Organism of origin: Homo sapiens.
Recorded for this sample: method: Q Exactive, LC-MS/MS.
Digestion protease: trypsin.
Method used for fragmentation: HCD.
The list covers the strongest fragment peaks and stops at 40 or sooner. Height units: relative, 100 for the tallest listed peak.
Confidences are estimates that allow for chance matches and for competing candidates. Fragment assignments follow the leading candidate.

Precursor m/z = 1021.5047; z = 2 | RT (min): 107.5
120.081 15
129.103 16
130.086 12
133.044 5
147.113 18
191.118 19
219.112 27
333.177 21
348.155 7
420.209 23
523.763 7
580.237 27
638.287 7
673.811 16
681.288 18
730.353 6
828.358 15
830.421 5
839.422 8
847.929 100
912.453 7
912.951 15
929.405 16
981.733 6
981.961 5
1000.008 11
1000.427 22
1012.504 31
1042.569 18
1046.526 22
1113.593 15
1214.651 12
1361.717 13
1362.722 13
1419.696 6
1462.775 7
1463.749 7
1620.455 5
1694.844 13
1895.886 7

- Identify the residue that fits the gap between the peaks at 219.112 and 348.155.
  The peaks are 129.043 apart, matching glutamate (E) with residue mass 129.043.

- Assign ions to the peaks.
  y(1) +K 147.113
y(3) +GE 333.177
y(4) +S 420.209
y(5) +C[+57.0215] 580.237
y(6) +T 681.288
y(7) +F 828.358
y(8) +T 929.405
y(9) +A 1000.427
y(16) 1694.844
y(16)++ 847.929
y(17)++ +E 912.453
b(2) +AF 219.112
b(3) +E 348.155
b(8) 830.421
b(10) +VI 1042.569
b(11) +A 1113.593
b(12) +T 1214.651
b(13) +F 1361.717
b(14) +T 1462.775
b(18) 1895.886
y(1)-H2O 129.103
y(1)-NH3 130.086
y(16)-NH3++ 839.422
a(2) 191.118
precursor-H2O++ 1012.504
immonium F 120.081
immonium C(cam) 133.044
b(13) iso1 1362.722

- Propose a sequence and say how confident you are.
  AFEPATGRVIATFTC[+57.0215]SGEK
Confidence: secure, 99%

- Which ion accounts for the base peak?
  For m/z 847.929, the assignment is y(16)++: the last 16 residues (PATGRVIATFTCSGEK), charge 2+.